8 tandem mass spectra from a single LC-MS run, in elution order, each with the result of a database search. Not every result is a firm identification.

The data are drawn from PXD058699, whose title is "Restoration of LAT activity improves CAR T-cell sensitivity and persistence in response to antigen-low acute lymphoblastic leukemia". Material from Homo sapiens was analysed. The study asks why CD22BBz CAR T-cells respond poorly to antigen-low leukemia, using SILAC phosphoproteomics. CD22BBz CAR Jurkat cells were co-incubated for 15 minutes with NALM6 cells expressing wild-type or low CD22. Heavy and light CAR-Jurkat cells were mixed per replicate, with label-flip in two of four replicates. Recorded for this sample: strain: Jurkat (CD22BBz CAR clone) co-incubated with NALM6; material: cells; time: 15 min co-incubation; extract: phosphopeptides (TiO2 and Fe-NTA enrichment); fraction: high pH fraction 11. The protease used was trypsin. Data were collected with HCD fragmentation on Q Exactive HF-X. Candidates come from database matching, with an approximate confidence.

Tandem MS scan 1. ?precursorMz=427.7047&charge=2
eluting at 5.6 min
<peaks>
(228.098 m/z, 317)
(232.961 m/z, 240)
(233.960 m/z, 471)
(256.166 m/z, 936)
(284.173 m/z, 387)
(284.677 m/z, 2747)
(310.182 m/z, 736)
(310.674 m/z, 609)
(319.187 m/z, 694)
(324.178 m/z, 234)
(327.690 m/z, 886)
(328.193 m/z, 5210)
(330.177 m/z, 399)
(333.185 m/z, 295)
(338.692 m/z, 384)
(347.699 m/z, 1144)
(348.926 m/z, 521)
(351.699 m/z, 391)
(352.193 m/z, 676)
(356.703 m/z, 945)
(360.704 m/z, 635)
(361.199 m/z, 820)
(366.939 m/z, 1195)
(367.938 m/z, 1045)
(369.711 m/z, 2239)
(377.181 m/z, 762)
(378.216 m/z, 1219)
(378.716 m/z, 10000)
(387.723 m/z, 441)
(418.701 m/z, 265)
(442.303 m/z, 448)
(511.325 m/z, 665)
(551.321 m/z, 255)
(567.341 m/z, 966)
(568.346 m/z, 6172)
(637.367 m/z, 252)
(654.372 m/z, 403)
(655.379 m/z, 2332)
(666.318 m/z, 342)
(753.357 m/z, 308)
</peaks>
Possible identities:
1. TSGS[Phospho]K[Label:2H(4)]ER[Label:13C(6)] (firm, 99%)
Precursor error: +1.0 ppm; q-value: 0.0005; Observed mass: 853.395 Da
Annotation: 228.10 [b3-H2O], 256.17 [y4-H3PO4++], 284.68 [y5-H3PO4++], 310.18 [y2], 328.19 [y6-H3PO4++], 377.18 [y6++], 378.72 [prec-H3PO4++], 418.70 [prec-H2O++], 442.30 [y3], 511.33 [y4-H3PO4], 568.35 [y5-H3PO4], 655.38 [y6-H3PO4], 666.32 [y5], 753.36 [y6]

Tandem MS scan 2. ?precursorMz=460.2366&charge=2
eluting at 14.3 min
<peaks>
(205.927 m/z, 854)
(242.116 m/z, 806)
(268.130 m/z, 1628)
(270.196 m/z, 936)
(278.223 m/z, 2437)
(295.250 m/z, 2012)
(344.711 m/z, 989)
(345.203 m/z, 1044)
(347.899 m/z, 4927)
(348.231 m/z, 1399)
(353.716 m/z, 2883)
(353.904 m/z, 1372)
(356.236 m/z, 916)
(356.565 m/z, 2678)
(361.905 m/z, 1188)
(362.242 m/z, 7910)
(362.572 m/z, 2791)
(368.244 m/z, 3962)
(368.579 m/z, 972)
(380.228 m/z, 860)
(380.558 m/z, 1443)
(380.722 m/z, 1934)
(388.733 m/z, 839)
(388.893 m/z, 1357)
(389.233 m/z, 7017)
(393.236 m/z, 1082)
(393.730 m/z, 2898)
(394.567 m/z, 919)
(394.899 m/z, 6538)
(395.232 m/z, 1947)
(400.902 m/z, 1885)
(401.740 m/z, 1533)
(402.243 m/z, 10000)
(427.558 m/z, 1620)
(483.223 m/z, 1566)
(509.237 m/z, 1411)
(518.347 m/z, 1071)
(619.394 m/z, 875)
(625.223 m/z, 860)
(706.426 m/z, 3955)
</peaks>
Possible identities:
1. K[Label:2H(4)]R[Label:13C(6)]PGSTS[Phospho]P (tentative, 60%)
2. K[Label:2H(4)]R[Label:13C(6)]PGST[Phospho]SP (speculative, 5%)
The site of the modification is ambiguous.
Observed mass: 918.459 Da
Annotation (first sequence): 278.22 [b2-NH3], 295.25 [b2], 353.72 [b7-H3PO4++], 518.35 [b5-H2O], 619.39 [b6-H2O], 625.22 [y6], 706.43 [b7-H3PO4]

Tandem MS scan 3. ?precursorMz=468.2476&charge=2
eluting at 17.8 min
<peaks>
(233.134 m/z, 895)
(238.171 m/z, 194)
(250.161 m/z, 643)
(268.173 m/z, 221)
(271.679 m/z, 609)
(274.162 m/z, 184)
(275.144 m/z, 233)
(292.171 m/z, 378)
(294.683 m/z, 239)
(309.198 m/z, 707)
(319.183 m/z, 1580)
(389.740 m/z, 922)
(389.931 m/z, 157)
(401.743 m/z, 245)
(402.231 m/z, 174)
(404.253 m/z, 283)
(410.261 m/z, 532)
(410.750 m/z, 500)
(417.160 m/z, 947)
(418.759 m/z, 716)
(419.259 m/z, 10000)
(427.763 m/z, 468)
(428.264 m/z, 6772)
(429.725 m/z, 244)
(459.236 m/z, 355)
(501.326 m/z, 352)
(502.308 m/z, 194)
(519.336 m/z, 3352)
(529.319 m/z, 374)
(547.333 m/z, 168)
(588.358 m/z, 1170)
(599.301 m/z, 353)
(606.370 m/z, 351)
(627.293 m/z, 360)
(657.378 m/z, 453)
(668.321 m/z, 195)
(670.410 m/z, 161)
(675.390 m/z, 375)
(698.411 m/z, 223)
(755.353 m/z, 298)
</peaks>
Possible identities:
1. SR[Label:13C(6)]S[Phospho]PIQR[Label:13C(6)] (good, 85%)
2. SR[Label:13C(6)]S[Phospho]PLQR[Label:13C(6)] (speculative, 10%)
The sequence fits with Ile and with Leu.
Precursor error: +1.9 ppm; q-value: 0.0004; Observed mass: 934.481 Da
Annotation (first sequence): 233.13 [b2-NH3], 250.16 [b2], 292.17 [y2-NH3], 294.68 [y5-H3PO4++], 309.20 [y2], 319.18 [b3-H3PO4], 417.16 [b3], 419.26 [prec-H3PO4++], 459.24 [prec-H2O++], 501.33 [y4-H2O], 502.31 [y4-NH3], 519.34 [y4], 529.32 [b5-H3PO4], 588.36 [y5-H3PO4], 599.30 [a5], 627.29 [b5], 657.38 [b6-H3PO4], 668.32 [y5-H2O], 755.35 [b6]

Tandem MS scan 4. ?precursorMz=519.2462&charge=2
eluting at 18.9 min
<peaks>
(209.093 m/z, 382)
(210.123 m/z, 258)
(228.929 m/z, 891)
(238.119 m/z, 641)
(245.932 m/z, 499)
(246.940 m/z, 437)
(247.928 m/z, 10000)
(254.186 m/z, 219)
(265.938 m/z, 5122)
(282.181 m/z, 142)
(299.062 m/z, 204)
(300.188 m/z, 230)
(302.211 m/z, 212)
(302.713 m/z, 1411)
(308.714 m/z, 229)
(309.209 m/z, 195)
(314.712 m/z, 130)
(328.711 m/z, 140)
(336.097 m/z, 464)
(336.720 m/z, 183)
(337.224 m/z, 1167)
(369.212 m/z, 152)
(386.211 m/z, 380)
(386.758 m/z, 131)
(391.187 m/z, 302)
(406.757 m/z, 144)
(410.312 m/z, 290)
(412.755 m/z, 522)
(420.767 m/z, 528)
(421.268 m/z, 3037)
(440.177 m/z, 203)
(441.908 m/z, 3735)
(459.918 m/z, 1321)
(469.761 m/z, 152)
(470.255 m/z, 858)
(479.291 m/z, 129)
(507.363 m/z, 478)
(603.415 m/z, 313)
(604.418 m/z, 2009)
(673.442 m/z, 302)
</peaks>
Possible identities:
1. S[Phospho]VS[Phospho]PPPK[Label:2H(4)]R[Label:13C(6)] (firm, 99%)
Precursor error: +2.5 ppm; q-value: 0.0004; Observed mass: 1036.478 Da
Annotation: 254.19 [y4++], 302.71 [y5++], 336.10 [b3-H3PO4], 337.22 [y6-H3PO4++], 386.21 [y6++], 386.76 [y7-H3PO4++], 410.31 [y3], 470.26 [prec-H3PO4++], 507.36 [y4], 604.42 [y5], 673.44 [y6-H3PO4]

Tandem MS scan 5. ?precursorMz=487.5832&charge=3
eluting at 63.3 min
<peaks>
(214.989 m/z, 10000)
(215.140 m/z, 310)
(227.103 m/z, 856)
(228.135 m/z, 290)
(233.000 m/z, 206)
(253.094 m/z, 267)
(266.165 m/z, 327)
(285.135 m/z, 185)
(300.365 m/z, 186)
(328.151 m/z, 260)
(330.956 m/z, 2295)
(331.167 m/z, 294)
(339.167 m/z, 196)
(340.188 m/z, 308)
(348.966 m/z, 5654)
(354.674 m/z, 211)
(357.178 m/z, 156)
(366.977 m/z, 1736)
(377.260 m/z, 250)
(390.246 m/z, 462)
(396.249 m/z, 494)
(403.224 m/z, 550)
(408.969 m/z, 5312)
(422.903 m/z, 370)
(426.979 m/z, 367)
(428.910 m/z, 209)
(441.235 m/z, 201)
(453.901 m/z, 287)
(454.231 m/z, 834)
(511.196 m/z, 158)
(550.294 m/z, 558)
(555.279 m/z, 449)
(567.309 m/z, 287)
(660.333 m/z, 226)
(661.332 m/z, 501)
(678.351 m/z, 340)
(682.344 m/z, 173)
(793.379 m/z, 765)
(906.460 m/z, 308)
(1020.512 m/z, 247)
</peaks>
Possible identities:
1. TPELNLDQFHDK[Label:2H(4)] (good, 90%)
Precursor error: +2.2 ppm; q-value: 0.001; Observed mass: 1459.728 Da
Annotation: 266.17 [y2], 328.15 [b3], 331.17 [y5-NH3++], 403.22 [y3], 441.24 [b4], 453.90 [y11+++], 550.29 [y4], 555.28 [b5], 661.33 [y5-NH3], 678.35 [y5], 793.38 [y6], 906.46 [y7], 1020.51 [y8]

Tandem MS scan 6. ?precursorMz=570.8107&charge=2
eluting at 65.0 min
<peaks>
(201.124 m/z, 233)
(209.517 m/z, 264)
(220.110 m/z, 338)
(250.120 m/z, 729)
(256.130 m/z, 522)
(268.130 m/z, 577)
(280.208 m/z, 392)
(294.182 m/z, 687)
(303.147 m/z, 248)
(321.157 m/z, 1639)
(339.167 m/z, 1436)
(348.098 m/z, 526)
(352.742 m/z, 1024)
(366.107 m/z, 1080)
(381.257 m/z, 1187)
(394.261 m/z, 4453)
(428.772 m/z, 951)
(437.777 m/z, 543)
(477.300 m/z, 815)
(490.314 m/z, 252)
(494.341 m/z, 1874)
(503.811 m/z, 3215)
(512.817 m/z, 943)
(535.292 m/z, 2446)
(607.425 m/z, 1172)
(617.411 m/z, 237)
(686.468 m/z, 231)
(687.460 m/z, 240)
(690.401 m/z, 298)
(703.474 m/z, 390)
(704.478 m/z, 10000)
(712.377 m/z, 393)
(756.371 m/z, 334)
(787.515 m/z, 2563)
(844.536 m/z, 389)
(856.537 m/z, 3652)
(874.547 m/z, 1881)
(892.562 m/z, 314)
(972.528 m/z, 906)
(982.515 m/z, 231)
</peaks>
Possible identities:
1. APST[Phospho]PLLTVR[Label:13C(6)] (firm, 99%)
Precursor error: +1.9 ppm; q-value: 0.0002; Observed mass: 1139.607 Da
Annotation: 201.12 [int TV], 256.13 [b3], 280.21 [y2], 339.17 [b4-H3PO4], 348.10 [int PST[Phospho]-H2O], 352.74 [y6++], 366.11 [int PST[Phospho]], 381.26 [y3], 394.26 [y7-H3PO4++], 437.78 [y8-H3PO4++], 494.34 [y4], 535.29 [y9++], 607.43 [y5], 686.47 [y6-H2O], 704.48 [y6], 787.52 [y7-H3PO4], 874.55 [y8-H3PO4], 972.53 [y8]

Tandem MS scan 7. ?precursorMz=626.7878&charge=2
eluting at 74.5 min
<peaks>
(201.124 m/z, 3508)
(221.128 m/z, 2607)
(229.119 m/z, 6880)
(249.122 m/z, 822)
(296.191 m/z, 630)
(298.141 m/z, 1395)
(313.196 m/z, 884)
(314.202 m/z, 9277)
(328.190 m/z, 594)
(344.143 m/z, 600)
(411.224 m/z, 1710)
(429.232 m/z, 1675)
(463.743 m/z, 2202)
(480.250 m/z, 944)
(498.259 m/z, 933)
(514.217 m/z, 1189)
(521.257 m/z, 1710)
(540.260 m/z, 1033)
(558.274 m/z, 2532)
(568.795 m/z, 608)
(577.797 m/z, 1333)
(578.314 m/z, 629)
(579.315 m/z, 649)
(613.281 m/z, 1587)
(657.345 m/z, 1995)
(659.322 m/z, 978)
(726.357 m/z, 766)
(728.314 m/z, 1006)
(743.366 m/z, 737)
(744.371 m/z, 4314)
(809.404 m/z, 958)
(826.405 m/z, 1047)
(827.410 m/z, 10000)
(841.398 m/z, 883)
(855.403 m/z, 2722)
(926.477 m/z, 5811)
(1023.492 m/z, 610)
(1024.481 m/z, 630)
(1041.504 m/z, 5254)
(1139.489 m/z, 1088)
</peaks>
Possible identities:
1. LDVT[Phospho]SVEDYK[Label:2H(4)] (good, 95%)
Precursor error: +2.9 ppm; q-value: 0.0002; Observed mass: 1251.561 Da
Annotation: 201.12 [a2], 229.12 [b2], 296.19 [y2-H2O], 314.20 [y2], 328.19 [b3], 411.22 [b4-H3PO4], 429.23 [y3], 463.74 [y8-H3PO4++], 498.26 [b5-H3PO4], 521.26 [y9-H3PO4++], 540.26 [y4-H2O], 558.27 [y4], 577.80 [prec-H3PO4++], 657.35 [y5], 726.36 [y6-H2O], 744.37 [y6], 827.41 [y7-H3PO4], 841.40 [b8-H3PO4], 926.48 [y8-H3PO4], 1041.50 [y9-H3PO4], 1139.49 [y9]

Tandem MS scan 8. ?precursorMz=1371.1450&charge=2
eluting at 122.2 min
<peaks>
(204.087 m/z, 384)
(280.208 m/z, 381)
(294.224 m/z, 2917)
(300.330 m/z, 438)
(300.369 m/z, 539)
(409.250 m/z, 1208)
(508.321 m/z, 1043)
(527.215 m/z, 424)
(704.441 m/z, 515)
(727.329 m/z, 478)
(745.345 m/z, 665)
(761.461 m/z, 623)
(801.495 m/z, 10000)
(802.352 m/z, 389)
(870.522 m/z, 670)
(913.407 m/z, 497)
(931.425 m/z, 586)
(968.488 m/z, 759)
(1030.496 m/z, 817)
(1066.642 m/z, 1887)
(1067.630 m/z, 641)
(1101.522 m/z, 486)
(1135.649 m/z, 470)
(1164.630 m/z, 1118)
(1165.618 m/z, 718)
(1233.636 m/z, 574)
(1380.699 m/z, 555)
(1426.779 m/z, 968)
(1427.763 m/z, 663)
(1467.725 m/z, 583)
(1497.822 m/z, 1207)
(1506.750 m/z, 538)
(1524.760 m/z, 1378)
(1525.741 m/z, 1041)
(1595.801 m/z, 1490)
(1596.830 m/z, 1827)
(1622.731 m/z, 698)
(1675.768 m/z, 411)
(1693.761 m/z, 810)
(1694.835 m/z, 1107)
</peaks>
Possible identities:
1. IDTTSSASWVAGSFS[Phospho]PVS[Phospho]PPVVDLR[Label:13C(6)] (good, 90%)
Precursor error: +9.5 ppm; Observed mass: 2740.275 Da
Annotation: 294.22 [y2], 409.25 [y3], 508.32 [y4], 704.44 [y6], 745.35 [b8-H2O], 801.50 [y7], 870.52 [y8-H3PO4], 931.43 [b9-H2O], 968.49 [y8], 1030.50 [b10-H2O], 1066.64 [y10-H3PO4], 1101.52 [b11-H2O], 1164.63 [y10], 1233.64 [y11-H3PO4], 1380.70 [y12-H3PO4], 1467.73 [y13-H3PO4], 1524.76 [y14-H3PO4], 1595.80 [y15-H3PO4], 1622.73 [y14], 1693.76 [y15]